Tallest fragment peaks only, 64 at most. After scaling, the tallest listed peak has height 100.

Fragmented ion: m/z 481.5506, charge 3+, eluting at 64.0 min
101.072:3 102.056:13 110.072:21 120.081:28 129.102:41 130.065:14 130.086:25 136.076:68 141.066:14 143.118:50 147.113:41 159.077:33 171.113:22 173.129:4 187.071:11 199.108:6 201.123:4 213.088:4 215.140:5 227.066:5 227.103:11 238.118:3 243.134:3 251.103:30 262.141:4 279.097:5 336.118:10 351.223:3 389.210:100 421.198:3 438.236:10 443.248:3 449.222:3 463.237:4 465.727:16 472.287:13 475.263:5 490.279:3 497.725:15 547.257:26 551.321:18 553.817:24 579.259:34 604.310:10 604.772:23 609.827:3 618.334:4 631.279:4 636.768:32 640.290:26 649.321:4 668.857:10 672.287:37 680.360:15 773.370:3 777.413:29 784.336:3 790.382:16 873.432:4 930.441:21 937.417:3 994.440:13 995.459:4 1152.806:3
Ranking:
  VADYGM(+15.99)WERGDK - secure
Theoretical neutral mass: 1441.6296 Da | Precursor error: +0.2 ppm | Explained intensity: 54% | Bonds covered: 10 of 11 | Precursor neutral mass: 1441.630 Da | Order not shown by the fragments: R9-G10
Peak assignments: 136.076 (immonium Y), 143.118 (a2), 147.113 (y1), 129.102 (y1-H2O), 672.287 (y11^2), 579.259 (y9^2), 636.768 (y10^2), 547.257 (y9-CH4SO^2), 640.290 (y11-CH4SO^2), 130.086 (y1-NH3), 604.772 (y10-CH4SO^2), 171.113 (b2), 930.441 (y8-CH4SO), 790.382 (y6), 465.727 (y8-CH4SO^2), 497.725 (y8^2), 102.056 (immonium E), 994.440 (y8), 604.310 (y5), 336.118 (DYG internal), 475.263 (y4), 262.141 (y2), 937.417 (y7)

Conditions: Sampled organism(s): Homo sapiens. For digestion, trypsin was used. Fragmentation by HCD.